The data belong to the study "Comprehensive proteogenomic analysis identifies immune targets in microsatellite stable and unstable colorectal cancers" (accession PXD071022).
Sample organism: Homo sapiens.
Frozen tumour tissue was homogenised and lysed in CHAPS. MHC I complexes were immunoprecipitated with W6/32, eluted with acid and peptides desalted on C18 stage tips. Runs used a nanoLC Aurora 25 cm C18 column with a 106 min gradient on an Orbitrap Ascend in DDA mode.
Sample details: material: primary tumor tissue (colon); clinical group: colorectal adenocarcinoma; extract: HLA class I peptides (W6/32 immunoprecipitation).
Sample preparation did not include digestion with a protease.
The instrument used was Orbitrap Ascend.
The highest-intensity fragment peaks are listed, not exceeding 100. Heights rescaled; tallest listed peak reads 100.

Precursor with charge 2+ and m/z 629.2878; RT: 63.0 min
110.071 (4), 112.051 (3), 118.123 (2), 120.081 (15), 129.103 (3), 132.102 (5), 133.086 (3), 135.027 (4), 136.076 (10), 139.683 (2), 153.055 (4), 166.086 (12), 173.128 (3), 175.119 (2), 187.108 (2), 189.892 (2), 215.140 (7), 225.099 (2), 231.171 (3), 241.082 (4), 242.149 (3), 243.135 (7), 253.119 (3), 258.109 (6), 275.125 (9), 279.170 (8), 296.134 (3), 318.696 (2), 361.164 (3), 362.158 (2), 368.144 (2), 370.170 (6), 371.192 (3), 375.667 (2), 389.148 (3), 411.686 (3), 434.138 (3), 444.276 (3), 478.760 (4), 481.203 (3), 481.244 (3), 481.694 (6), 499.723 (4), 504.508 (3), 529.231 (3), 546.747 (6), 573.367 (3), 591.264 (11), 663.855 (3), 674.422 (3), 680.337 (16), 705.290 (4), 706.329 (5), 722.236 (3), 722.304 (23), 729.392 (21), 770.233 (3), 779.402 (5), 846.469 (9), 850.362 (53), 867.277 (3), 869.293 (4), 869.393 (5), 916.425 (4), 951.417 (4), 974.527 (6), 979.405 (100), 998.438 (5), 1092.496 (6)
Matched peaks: 979.41 is b(8)+; 850.36 is b(7)+; 722.30 is b(6)+; 120.08 is Imm-F; 166.09 is y(1)+; 591.26 is b(5)+; 275.13 is b(2)+; 279.17 is y(2)+; 243.14 is internal EL; 215.14 is internal EL-CO; 546.75 is b(9)++; 481.69 is b(8)-NH3++; 258.11 is internal QE; 1092.50 is b(9)+; 110.07 is Imm-H; 951.42 is a(8)+; 389.15 is internal MQE; 481.20 is b(8)-H2O++; 371.19 is internal QEL; 296.13 is b(5)++; 225.10 is internal HS; 362.16 is b(3)+
Matches:
#1 HHSTQMQELF | confident
Intensity explained: 60% | Cleavages seen: 7 of 9 | Source protein: Kinesin-like protein KIF15 (KIF15, Q9NS87) | Order not fixed by the main ion series: T4-Q5